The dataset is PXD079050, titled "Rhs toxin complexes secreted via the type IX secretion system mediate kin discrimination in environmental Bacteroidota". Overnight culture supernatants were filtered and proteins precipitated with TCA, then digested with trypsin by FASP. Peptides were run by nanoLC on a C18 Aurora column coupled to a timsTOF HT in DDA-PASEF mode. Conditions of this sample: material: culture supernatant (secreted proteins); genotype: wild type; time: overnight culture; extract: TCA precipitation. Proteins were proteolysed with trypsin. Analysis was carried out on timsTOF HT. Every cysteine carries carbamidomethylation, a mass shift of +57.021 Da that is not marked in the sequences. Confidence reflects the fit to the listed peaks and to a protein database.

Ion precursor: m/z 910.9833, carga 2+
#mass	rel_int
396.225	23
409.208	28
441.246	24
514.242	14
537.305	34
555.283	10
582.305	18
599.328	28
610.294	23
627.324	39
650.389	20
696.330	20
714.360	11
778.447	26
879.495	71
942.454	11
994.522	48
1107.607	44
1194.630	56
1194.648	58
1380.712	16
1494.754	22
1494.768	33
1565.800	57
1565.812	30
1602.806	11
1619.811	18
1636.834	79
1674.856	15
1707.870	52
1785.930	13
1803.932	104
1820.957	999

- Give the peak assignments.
  1820.957 precursor+ | 1636.834 y(15)+ | 879.495 y(8)+ | 1565.800 y(14)+ | 1194.630 y(11)+ | 1707.870 y(16)+ | 994.522 y(9)+ | 1107.607 y(10)+ | 627.324 b(6)+ | 537.305 y(4)+ | 409.208 y(3)+ | 599.328 a(6)+ | 778.447 y(7)+ | 441.246 b(5)+ | 610.294 b(6)-NH3+ | 1494.754 y(13)+ | 650.389 y(5)+ | 1619.811 y(15)-NH3+ | 1380.712 y(12)+ | 1674.856 b(16)+ | 714.360 b(7)+

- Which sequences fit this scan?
  IAAANWSIDTGALKFDK (near certain, 99%)

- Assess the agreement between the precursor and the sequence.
  The calculated m/z comes out at 910.9807, for an error of +2.9 ppm.

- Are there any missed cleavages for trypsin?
  1, C-terminal to K14.

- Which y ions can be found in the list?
  y3, y4, y5, y7, y8, y9, y10, y11, y12, y13, y14, y15 and y16.